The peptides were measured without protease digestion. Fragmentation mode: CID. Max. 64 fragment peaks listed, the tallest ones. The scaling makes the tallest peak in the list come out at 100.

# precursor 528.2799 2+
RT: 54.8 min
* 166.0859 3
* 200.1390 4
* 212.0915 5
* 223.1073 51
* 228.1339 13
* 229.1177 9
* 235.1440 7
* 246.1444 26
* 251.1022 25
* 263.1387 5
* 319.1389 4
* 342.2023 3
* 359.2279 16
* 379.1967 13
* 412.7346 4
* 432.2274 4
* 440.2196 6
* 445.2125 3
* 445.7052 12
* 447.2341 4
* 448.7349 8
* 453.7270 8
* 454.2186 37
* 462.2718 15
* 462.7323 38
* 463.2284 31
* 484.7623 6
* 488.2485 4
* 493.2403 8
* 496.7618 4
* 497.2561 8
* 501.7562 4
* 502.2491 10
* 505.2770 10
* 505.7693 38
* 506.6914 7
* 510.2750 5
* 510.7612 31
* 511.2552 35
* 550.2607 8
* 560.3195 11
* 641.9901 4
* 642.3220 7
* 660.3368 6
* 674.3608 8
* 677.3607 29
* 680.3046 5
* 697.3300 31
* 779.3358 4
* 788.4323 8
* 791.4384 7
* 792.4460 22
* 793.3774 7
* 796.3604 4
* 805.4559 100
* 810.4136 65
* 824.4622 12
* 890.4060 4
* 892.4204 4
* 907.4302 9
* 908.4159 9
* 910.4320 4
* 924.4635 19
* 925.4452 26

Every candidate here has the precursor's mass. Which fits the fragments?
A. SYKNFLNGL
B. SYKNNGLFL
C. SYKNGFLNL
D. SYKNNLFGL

Choice C (SYKNGFLNL).

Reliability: almost certain
Peak annotations: 805.4559 (y7+); 810.4136 (b7+); 223.1073 (a2+); 462.7323 (b8++); 454.2186 (b8-NH3++); 697.3300 (b6+); 463.2284 (int(YKNG)); 677.3607 (y6+); 246.1444 (y2+); 251.1022 (b2+); 924.4635 (b8+); 359.2279 (y3+); 379.1967 (b3+); 228.1339 (y2-H2O+); 907.4302 (b8-NH3+); 229.1177 (y2-NH3+); 453.7270 (b8-H2O++); 493.2403 (b4+); 550.2607 (b5+); 788.4323 (y7-NH3+); 660.3368 (y6-NH3+); 484.7623 (y8++); 680.3046 (b6-NH3+); 447.2341 (int(KNGF)); 319.1389 (int(NGF)); 342.2023 (y3-NH3+)